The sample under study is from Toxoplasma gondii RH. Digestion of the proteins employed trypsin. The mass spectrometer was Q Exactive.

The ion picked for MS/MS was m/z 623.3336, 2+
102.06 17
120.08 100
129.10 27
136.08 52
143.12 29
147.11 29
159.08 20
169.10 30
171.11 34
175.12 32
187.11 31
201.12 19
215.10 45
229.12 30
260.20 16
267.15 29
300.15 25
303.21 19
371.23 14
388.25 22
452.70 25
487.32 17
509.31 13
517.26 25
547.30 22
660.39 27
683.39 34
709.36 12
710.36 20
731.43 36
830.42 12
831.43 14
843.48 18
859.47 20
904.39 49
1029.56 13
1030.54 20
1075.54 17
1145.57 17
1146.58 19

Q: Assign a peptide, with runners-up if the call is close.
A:
- VASEQALMQLR (prob. 99%)

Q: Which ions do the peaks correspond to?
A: {"y1": 175.12, "y4": 547.30, "y5": 660.39, "y6": 731.43, "y7": 859.47, "y9": 1075.54, "y10": 1146.58, "b2": 171.11, "a2": 143.12, "imm(E)": 102.06}

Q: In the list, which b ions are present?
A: b2.

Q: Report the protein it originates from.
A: GYF domain-containing protein (BN1205_105560, B9QRA2), residues 1335 to 1345.

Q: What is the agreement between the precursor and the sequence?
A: The m/z should be 623.3346 in theory, so the error is -1.7 ppm.

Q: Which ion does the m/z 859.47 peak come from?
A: Assignment for m/z 859.47: y7, i.e. the last 7 residues (QALMQLR), charge 1+.